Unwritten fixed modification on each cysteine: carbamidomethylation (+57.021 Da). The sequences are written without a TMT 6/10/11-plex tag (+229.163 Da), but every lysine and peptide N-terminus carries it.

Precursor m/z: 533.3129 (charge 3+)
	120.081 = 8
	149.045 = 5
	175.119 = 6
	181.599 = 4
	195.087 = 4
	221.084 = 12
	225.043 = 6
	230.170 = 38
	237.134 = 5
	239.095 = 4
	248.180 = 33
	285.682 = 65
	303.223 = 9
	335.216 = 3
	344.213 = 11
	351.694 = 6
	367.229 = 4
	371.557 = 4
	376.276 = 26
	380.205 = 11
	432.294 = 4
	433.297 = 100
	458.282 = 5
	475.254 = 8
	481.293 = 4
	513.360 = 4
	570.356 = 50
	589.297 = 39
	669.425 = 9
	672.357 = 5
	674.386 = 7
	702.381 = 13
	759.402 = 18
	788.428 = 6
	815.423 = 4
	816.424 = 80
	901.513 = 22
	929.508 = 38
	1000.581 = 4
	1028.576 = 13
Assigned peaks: {"195.087": "internal-HG", "230.170": "cleaved tag", "237.134": "internal-VH", "285.682": "y3^2+", "335.216": "y4^2+", "344.213": "b1", "376.276": "y1", "433.297": "y2", "475.254": "b2", "570.356": "y3", "589.297": "b4", "669.425": "y4", "674.386": "a5", "702.381": "b5", "759.402": "b6", "788.428": "a7", "816.424": "b7", "901.513": "a8", "929.508": "b8", "1000.581": "a9", "1028.576": "b9"}
Sequence: NMGGLGGLVHGK (99%)
Protein match: ubiquitinyl hydrolase 1 (Otud7a, A0ABK0LYK0)
Residues: 541-552
Protein's organism: Rattus norvegicus
Observed mass: 1596.917 Da

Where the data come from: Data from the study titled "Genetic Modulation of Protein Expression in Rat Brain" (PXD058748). The sample was taken from Rattus norvegicus. Recorded for this sample: material: whole brain. Enzyme used for proteolysis: trypsin. How were the spectra acquired? On Orbitrap Fusion, using HCD.